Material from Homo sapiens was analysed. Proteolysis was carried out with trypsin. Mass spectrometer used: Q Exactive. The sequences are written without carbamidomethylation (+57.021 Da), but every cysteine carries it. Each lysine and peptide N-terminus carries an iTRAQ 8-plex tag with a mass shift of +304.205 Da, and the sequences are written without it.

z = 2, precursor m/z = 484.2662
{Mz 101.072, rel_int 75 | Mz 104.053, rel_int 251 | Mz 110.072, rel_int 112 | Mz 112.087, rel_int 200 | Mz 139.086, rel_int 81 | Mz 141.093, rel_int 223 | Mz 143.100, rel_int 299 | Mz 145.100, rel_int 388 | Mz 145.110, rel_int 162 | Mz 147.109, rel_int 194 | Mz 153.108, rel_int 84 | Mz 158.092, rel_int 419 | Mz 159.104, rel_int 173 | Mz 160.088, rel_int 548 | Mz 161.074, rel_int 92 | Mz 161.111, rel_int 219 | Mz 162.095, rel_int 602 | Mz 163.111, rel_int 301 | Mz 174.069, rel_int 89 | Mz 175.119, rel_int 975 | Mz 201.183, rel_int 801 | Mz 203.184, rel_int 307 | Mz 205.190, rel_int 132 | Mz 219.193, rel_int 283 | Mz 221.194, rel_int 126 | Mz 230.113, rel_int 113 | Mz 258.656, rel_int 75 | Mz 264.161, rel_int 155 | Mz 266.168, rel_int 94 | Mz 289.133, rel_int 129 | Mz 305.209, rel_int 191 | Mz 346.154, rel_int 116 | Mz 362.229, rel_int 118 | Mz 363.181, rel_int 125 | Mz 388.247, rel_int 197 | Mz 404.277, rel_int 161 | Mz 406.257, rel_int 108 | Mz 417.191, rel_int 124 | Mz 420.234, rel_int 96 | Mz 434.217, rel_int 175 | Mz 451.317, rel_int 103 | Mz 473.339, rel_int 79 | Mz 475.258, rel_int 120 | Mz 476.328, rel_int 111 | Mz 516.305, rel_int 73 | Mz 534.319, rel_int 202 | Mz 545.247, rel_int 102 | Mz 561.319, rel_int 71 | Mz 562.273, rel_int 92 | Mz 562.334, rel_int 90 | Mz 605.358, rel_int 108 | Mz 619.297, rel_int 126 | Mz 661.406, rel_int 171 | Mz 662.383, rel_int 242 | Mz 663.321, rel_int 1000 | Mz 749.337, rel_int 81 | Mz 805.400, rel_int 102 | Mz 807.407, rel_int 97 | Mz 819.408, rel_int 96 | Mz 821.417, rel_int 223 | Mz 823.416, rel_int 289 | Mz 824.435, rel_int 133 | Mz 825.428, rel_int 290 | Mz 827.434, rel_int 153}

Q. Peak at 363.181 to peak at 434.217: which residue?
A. Here the gap is 71.036, a match for alanine (A) with its residue mass of 71.037.

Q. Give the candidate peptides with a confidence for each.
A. GATAGMR [0.95]

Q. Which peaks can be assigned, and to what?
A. y1 (175.12); y3 (363.18); y4 (434.22); b1 (362.23); b3 (534.32); b4 (605.36); b5 (662.38); y1-NH3 (158.09); y2-NH3 (289.13); y3-NH3 (346.15); y4-NH3 (417.19); b3-H2O (516.31); precursor-H2O^2+ (475.26); int(TAG) (230.11); Imm-M (104.05); Imm-R-NH3 (112.09)

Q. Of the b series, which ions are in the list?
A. b1, b3, b4 and b5.

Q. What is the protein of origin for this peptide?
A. Ectonucleoside triphosphate diphosphohydrolase 1 (ENTPD1, P49961), residues 129 to 135; the same sequence is also encoded elsewhere (other genes: 3).